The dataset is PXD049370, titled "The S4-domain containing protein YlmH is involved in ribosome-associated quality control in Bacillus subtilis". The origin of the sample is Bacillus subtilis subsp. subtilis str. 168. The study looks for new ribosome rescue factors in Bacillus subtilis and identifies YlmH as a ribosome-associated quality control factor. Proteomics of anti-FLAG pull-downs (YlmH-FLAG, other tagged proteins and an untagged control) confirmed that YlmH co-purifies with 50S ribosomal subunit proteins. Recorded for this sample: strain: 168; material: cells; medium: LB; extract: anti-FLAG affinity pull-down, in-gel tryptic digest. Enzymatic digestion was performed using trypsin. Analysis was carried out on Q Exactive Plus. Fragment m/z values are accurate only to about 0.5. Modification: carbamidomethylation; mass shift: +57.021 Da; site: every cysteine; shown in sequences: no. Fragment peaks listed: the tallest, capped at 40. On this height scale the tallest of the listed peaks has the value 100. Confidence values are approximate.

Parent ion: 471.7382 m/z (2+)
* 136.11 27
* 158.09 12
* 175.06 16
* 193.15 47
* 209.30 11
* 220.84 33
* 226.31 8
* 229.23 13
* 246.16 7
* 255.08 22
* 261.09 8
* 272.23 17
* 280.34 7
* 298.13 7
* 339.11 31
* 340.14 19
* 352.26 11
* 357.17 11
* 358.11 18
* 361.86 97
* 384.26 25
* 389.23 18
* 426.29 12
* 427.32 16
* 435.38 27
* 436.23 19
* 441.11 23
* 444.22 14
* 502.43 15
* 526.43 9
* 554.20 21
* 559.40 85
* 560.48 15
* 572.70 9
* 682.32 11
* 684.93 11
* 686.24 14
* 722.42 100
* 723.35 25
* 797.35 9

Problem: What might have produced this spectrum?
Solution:
  GYYGLQNK (near certain)

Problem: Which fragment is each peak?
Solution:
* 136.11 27 imm Y
* 158.09 12 n/a
* 175.06 16 n/a
* 193.15 47 a2
* 209.30 11 n/a
* 220.84 33 b2
* 226.31 8 n/a
* 229.23 13 n/a
* 246.16 7 n/a
* 255.08 22 n/a
* 261.09 8 y2
* 272.23 17 n/a
* 280.34 7 y5^2
* 298.13 7 n/a
* 339.11 31 n/a
* 340.14 19 n/a
* 352.26 11 n/a
* 357.17 11 n/a
* 358.11 18 n/a
* 361.86 97 y6^2
* 384.26 25 b3
* 389.23 18 y3
* 426.29 12 n/a
* 427.32 16 n/a
* 435.38 27 n/a
* 436.23 19 n/a
* 441.11 23 b4
* 444.22 14 n/a
* 502.43 15 y4
* 526.43 9 n/a
* 554.20 21 b5
* 559.40 85 y5
* 560.48 15 y5 M+1
* 572.70 9 n/a
* 682.32 11 b6
* 684.93 11 n/a
* 686.24 14 n/a
* 722.42 100 y6
* 723.35 25 y6 M+1
* 797.35 9 n/a